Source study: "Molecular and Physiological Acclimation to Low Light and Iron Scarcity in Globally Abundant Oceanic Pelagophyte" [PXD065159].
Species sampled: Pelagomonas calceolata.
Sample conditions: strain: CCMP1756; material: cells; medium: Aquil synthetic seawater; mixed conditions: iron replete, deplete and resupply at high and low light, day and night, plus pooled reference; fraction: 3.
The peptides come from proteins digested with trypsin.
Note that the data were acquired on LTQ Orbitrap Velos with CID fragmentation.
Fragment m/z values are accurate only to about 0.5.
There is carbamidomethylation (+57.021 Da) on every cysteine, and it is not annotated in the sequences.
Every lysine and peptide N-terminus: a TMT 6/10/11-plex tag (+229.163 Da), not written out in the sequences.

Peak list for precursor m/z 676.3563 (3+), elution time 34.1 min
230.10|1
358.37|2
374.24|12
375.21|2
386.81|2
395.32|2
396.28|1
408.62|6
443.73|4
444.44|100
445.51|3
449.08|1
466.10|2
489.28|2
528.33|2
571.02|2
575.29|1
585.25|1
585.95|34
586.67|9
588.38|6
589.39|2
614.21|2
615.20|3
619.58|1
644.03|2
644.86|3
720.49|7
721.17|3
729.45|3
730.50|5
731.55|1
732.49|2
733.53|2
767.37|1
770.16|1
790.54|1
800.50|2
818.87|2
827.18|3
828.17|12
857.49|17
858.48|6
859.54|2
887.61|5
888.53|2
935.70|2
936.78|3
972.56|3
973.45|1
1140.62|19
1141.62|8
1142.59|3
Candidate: KGAGDPADGPDVDAGAR 0.99
Elemental formula: C79[13C]8H141N23[15N]2O30 | Explained intensity: 71% | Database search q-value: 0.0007 | Species: Pelagomonas calceolata | Measured neutral mass: 2026.047 Da
Interpreted peaks:
ion	m/z
b_5++	444.44
b_8++	585.95
y_12	1140.62
y_9	857.49
y_4	374.24
y_12 isotope	1141.62
b_11++	720.49
y_9 isotope	858.48
y_6	588.38
b_5	887.61
y_10	972.56
y_6 isotope	589.39
b_4++	386.81
y_4 isotope	375.21
b_7++	528.33
y_8	800.50
y_12++	571.02
b_5 isotope	888.53
y_10 isotope	973.45